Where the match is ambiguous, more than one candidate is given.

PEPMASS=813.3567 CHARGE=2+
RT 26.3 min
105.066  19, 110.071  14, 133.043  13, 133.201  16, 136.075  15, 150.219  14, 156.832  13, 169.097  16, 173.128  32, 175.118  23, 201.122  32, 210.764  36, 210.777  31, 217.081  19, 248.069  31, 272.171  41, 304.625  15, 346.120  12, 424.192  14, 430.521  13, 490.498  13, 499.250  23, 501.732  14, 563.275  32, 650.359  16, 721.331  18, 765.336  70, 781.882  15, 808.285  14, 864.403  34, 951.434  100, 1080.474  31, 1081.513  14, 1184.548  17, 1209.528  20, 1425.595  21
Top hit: SLTDEESVSDTESAR
Match probability: 0.90
PTMs: none
Molecular formula: C63H104N18O32
Error: -4.6 ppm
Backbone bonds with an ion: 8 of 14
Peaks accounted for: a2 = 173.128; y1 = 175.118; b2 = 201.122; internal TD = 217.081; y8-NH3^2 = 424.192; y5 = 563.275; y7 = 765.336; y8 = 864.403; y9 = 951.434; y10 = 1080.474; y11 = 1209.528; y13 = 1425.595

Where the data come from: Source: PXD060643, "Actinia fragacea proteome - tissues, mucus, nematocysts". The analysed material came from Actinia fragacea. Conditions of this sample: extract: SDT buffer protein extract, trypsin digest. Digestion enzyme: trypsin. Which instrument? Q Exactive HF.